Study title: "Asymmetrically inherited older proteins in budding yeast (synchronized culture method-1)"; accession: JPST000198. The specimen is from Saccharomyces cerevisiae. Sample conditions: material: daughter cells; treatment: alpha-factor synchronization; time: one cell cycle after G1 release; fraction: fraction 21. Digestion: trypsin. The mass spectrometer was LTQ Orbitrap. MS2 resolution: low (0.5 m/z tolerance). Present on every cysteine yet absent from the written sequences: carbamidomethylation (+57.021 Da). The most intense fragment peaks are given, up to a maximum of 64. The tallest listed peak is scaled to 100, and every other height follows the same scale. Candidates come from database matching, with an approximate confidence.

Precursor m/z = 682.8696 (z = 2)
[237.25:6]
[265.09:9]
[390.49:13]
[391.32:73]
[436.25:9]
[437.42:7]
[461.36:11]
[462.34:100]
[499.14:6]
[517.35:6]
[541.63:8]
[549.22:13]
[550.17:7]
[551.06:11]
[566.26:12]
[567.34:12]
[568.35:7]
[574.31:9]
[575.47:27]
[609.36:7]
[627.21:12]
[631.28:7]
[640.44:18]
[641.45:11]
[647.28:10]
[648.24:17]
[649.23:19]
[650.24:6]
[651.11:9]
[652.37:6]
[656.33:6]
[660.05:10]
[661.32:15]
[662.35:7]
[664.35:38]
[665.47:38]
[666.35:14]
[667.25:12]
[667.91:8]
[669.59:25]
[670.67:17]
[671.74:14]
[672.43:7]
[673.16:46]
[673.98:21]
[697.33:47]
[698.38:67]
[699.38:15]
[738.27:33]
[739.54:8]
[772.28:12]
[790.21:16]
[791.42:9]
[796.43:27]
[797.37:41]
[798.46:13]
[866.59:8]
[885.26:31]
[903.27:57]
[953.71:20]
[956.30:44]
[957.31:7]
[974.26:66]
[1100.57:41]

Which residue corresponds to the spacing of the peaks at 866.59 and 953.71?
The spacing of 87.12 matches serine (S), whose residue mass is 87.03.

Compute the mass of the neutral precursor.
Using (m/z − 1.00728) × 2, the mass is 1363.725 Da.

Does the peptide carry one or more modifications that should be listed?
Yes, it carries a heavy SILAC label on R11.

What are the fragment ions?
391.32: y3 | 462.34: y4 | 575.47: y5 | 738.27: y6 | 866.59: y7 | 953.71: y8 | 1100.57: y9 | 551.06: y9(2+) | 265.09: b2 | 499.14: b4 | 627.21: b5 | 790.21: b6 | 903.27: b7 | 974.26: b8 | 609.36: b5-H2O | 772.28: b6-H2O | 237.25: a2

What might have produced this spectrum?
TYFSQYIAPLR[+6.0201]
Posterior probability: 99%

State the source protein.
Eukaryotic translation initiation factor 3 subunit A (RPG1, P38249), residues 415 to 425.